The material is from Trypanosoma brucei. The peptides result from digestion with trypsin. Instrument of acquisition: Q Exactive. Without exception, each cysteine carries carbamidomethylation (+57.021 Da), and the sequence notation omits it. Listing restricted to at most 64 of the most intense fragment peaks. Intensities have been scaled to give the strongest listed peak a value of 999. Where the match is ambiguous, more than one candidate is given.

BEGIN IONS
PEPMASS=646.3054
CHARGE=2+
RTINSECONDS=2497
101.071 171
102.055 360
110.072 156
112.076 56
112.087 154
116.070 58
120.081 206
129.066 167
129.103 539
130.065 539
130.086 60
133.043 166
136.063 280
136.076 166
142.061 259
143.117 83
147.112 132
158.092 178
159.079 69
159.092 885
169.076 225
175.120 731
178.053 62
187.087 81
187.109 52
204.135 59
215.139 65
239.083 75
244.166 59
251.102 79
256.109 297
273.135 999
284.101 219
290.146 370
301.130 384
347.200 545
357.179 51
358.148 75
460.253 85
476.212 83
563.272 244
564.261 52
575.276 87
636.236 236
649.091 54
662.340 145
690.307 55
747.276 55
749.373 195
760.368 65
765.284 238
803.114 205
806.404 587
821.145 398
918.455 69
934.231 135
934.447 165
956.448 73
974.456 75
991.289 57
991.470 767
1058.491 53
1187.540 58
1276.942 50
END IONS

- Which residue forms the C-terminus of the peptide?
  The residue is arginine (R).

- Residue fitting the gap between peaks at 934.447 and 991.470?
  The distance between the peaks is 57.023, which fits the residue mass of glycine (G), 57.021.

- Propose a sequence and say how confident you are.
  NWGQGSVTDATR (confidence 99%)

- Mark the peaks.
  101.071  imm Q
112.087  imm R-NH3
158.092  y1-NH3
159.092  imm W
175.120  y1
273.135  a2
284.101  b2-NH3
301.130  b2
347.200  y3
358.148  b3
563.272  y5
662.340  y6
749.373  y7
934.447  y9
991.470  y10